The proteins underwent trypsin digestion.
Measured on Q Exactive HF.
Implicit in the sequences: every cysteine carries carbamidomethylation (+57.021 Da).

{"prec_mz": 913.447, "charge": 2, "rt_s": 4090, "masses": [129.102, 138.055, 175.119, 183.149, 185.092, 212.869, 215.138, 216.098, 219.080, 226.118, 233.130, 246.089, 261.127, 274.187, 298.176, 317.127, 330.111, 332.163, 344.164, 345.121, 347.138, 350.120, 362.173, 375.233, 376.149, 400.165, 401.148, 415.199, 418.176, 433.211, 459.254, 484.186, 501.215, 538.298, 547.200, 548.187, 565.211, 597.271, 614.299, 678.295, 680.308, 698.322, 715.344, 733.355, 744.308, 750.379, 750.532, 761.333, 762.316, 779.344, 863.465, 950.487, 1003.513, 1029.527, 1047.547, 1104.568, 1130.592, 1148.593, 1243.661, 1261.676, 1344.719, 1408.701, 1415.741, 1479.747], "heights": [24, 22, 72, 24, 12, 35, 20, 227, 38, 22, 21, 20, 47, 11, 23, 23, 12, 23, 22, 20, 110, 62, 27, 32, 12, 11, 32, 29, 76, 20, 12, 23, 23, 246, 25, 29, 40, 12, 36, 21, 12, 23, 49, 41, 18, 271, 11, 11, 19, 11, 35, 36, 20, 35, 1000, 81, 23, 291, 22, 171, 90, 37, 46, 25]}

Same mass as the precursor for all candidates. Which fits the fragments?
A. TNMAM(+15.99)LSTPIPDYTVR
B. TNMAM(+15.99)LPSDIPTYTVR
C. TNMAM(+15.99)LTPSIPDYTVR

Choice C (TNMAM(+15.99)LTPSIPDYTVR).

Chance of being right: 99%
Matched peaks: 175.119 [y1+], 185.092 [internal PS], 215.138 [internal LT], 216.098 [b2+], 219.080 [internal AM(+15.99)], 233.130 [internal M(+15.99)L-CO], 246.089 [internal NM], 261.127 [internal M(+15.99)L], 274.187 [y2+], 298.176 [internal PSI], 317.127 [internal NMA], 330.111 [b3-NH3+], 332.163 [internal AM(+15.99)L], 344.164 [internal M(+15.99)LT-H2O], 347.138 [b3+], 350.120 [internal MAM(+15.99)], 362.173 [internal M(+15.99)LT], 375.233 [y3+], 376.149 [internal PDY], 400.165 [b4-H2O+], 401.148 [b4-NH3+], 418.176 [b4+], 433.211 [internal AM(+15.99)LT], 501.215 [b5-CH4SO+], 538.298 [y4+], 547.200 [b5-H2O+], 548.187 [b5-NH3+], 565.211 [b5+], 614.299 [b6-CH4SO+], 678.295 [b6+], 715.344 [b7-CH4SO+], 733.355 [y6-NH3+], 750.379 [y6+], 761.333 [b7-H2O+], 762.316 [b7-NH3+], 779.344 [b7+], 863.465 [y7+], 950.487 [y8+], 1029.527 [y9-H2O+], 1047.547 [y9+], 1130.592 [y10-H2O+], 1148.593 [y10+], 1243.661 [y11-H2O+], 1261.676 [y11+], 1344.719 [y12-CH4SO+], 1408.701 [y12+], 1479.747 [y13+]